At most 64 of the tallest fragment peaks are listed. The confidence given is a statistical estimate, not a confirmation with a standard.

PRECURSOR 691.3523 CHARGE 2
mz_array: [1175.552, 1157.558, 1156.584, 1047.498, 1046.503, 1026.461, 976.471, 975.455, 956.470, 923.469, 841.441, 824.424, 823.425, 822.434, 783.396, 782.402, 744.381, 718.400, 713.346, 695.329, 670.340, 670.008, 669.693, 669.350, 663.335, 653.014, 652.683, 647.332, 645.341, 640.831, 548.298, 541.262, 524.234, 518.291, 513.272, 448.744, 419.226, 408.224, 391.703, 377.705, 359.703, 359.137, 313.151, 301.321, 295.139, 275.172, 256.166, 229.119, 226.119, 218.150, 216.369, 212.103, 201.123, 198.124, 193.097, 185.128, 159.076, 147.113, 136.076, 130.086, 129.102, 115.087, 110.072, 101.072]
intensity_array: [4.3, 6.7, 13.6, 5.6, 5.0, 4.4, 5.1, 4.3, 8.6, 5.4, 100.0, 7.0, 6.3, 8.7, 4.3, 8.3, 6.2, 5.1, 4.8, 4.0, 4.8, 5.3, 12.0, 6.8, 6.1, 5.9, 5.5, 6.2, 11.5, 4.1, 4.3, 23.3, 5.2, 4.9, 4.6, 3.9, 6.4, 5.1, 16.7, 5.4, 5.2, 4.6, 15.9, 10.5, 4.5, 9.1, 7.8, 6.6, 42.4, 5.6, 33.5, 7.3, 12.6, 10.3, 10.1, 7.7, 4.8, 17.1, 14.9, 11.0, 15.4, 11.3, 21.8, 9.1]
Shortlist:
#1 PQSLDPPEVSNAK	near certain, 99%
Modified residues: none
Matched intensity: 51%
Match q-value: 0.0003
From protein: A-type potassium channel modulatory protein DPP6 (Dpp6, Q9Z218)
Location: 168-180
Observed mass: 1380.690 Da
Order not fixed by the main ion series: P1-Q2, S10-N11
Assignments: y1 at 147.113 | y2 at 218.150 | y4 at 419.226 | y5 at 518.291 | y6 at 647.332 | y7 at 744.381 | y8 at 841.441 | y9 at 956.470 | y11 at 1156.584 | b2 at 226.119 | b3 at 313.151 | b5 at 541.262 | y1-18 at 129.102 | y1-17 at 130.086 | y2-17 at 201.123 | y8-18 at 823.425 | b3-18 at 295.139 | b4-18 at 408.224 | b5-17 at 524.234 | a2 at 198.124 | int LD at 229.119 | immonium Q at 101.072

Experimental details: This sample is of Mus musculus origin. Protease: trypsin. Acquired on Q Exactive HF with HCD.